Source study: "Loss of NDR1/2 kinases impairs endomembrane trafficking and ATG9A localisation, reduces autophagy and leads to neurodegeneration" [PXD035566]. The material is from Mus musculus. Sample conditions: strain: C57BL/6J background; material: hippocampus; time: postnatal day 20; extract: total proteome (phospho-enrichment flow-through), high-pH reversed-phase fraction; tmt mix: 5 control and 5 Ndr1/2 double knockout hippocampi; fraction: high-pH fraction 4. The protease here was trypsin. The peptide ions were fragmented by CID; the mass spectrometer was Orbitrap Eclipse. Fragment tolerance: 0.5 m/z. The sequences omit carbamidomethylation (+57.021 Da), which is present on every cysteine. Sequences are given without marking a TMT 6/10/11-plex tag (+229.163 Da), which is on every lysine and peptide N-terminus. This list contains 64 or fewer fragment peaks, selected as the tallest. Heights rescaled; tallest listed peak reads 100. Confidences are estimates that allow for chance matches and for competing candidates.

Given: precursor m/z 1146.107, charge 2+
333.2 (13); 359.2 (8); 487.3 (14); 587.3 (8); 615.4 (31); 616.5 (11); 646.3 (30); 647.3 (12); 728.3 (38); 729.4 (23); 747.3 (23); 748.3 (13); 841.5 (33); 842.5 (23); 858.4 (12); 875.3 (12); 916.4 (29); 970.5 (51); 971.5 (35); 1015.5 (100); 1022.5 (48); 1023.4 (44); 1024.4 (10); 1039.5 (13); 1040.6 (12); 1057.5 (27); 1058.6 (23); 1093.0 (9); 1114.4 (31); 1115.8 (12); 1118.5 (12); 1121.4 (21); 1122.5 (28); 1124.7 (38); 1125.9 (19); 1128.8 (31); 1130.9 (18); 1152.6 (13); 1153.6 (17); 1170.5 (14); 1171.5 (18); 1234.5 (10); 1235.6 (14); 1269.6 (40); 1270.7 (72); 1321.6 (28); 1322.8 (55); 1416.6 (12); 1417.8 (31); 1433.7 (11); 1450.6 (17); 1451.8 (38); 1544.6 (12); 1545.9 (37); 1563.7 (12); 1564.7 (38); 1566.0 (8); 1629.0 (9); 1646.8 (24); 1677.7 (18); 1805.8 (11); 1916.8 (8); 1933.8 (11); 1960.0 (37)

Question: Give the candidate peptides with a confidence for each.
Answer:
- EQQLLESLVFQTPTDASR (very strong)

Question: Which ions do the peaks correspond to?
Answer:
| m/z | ion |
|---|---|
| 333.2 | y(3) |
| 646.3 | y(6) |
| 747.3 | y(7) |
| 875.3 | y(8) |
| 1022.5 | y(9) |
| 1121.4 | y(10) |
| 1234.5 | y(11) |
| 1321.6 | y(12) |
| 1450.6 | y(13) |
| 1563.7 | y(14) |
| 359.2 | b(1) |
| 487.3 | b(2) |
| 615.4 | b(3) |
| 728.3 | b(4) |
| 841.5 | b(5) |
| 970.5 | b(6) |
| 1057.5 | b(7) |
| 1170.5 | b(8) |
| 1269.6 | b(9) |
| 1416.6 | b(10) |
| 858.4 | y(8)-NH3 |
| 1433.7 | y(13)-NH3 |
| 1039.5 | b(7)-H2O |
| 1152.6 | b(8)-H2O |
| 1153.6 | b(8)-NH3 |
| 587.3 | a(3) |
| 616.5 | b(3) isotope |
| 647.3 | y(6) isotope |
| 729.4 | b(4) isotope |
| 748.3 | y(7) isotope |
| 971.5 | b(6) isotope |

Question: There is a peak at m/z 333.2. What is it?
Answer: The ion observed at m/z 333.2 is y(3). It represents the last 3 residues (ASR), charge 1+.